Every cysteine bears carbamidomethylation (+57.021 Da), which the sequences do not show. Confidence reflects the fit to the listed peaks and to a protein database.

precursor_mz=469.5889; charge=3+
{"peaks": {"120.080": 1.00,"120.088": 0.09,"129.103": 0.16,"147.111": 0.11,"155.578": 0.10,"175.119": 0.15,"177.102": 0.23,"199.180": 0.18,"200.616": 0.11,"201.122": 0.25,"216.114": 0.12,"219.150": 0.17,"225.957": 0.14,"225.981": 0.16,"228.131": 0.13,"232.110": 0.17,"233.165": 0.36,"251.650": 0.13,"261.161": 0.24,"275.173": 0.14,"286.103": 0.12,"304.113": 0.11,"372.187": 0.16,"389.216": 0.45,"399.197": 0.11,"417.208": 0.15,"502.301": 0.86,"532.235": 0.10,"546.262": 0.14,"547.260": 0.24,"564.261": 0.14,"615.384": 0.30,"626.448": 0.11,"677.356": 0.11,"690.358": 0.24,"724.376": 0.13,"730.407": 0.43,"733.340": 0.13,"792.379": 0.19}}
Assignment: FLSSELDIINQK
Confidence in the match: secure, 99%
Molecular formula: C63H103N15O21
Monoisotopic mass: 1405.7453 Da
Explained intensity: 66%
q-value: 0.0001
Residues whose order the peaks leave open: F1-L2, S3-E5
Ions assigned:
mz,ion
120.08,immonium F
129.10,y1-H2O
147.11,y1
201.12,LS internal
233.17,a2
251.65,y4++
261.16,b2
275.17,y2
286.10,SSE-H2O internal
304.11,SSE internal
372.19,y3-NH3
389.22,y3
417.21,b4-H2O
502.30,y4
546.26,b5-H2O
564.26,b5
615.38,y5
677.36,b6
730.41,y6
792.38,b7

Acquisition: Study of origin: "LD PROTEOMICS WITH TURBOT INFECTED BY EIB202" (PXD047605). Biological source: Scophthalmus maximus. Sample conditions: material: liver lipid droplets; time: 48 hours post-injection; treatment: PBS injection (control). The proteins underwent trypsin digestion. Setup: Q Exactive HF, HCD.